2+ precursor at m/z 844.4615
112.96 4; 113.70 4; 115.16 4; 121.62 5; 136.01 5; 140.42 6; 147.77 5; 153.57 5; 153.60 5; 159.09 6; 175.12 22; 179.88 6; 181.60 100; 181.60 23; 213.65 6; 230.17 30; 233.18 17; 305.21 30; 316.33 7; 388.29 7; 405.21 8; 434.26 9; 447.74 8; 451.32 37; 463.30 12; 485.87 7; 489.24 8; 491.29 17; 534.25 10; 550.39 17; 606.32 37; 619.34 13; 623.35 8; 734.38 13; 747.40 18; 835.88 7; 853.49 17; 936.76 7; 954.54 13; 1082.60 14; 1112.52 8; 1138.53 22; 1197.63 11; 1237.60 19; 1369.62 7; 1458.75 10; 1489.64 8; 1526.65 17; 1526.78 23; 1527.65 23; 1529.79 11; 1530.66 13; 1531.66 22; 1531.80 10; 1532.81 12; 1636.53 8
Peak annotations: immonium W = 159.09, tag ion = 305.21, y1 = 451.32, a1 = 463.30, b1 = 491.29, y2 = 550.39, b2 = 606.32, b3 = 734.38, y5 = 853.49, y6 = 954.54, y7 = 1082.60, b7 = 1138.53, y8 = 1197.63, b8 = 1237.60
Hits:
- [TMTpro]-WDQTSSEVK[TMTpro] (99%)
Molecular formula: C62[13C]14H120N14[15N]4O24; Error: +0.6 ppm; Backbone bonds with an ion: 6 of 8; Source protein: Retinol dehydrogenase 7 (Rdh7, O88451); Residues: 226-234; Species: Mus musculus; Observed mass: 1686.908 Da; Cleavage: one end was not made by the enzyme

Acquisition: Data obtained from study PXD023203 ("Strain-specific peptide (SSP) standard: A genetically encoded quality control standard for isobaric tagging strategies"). Species: Mus musculus. Mouse liver proteins digested with trypsin, peptides labelled with TMTpro 16-plex, pooled 1:1 across channels, C18 SPE; Orbitrap Eclipse LC-MS with hrMS2, SPS-MS3 or RTS-MS3 acquisition, with or without FAIMS. Conditions of this sample: material: liver; mixed channels: liver from 8 mouse strains (129S1/SvImJ, A/J, C57BL/6J, CAST/EiJ, NOD/ShiLtJ, NZO/HlLtJ, PWK/PhJ, WSB/EiJ). enzyme=trypsin. Note that the data were acquired on Orbitrap Eclipse with HCD fragmentation.